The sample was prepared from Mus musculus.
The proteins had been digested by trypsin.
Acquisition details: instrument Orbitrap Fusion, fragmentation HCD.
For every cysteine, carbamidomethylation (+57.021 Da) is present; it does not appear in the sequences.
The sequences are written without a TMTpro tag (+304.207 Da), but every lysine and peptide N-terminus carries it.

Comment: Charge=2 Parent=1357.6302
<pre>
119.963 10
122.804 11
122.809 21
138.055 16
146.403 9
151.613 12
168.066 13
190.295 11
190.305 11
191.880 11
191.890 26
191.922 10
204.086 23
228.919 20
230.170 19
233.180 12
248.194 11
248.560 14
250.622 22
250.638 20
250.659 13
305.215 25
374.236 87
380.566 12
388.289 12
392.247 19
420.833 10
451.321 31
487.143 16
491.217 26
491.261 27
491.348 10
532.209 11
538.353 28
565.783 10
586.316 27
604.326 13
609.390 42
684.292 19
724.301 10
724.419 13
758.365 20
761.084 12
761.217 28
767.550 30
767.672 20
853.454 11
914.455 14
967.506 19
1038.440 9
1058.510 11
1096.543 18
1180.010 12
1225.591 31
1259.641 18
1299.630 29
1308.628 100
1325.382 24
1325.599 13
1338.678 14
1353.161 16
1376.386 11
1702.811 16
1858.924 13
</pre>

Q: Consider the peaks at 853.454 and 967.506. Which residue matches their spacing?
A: The spacing of 114.052 matches asparagine (N), whose residue mass is 114.043.

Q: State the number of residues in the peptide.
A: 20 residues.

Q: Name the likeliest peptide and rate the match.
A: S[+79.9663]PDGDGVGSGYIEENEDASK - 99%

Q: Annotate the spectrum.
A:
tag ion 305.215
y1 451.321
y2 538.353
b3-98 586.316
y3 609.390
b3 684.292
y4 724.419
b5-98 758.365
y5 853.454
b7-98 914.455
y6 967.506
b9-98 1058.510
y7 1096.543
y8 1225.591
p-98^2 1308.628
y9 1338.678
y13 1702.811
y15 1858.924

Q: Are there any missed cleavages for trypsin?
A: No.

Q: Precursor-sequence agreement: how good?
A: Calc. m/z 1357.6199, error +7.6 ppm.

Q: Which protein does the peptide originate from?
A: F-box only protein 9 (Fbxo9, Q8BK06), residues 126 to 145.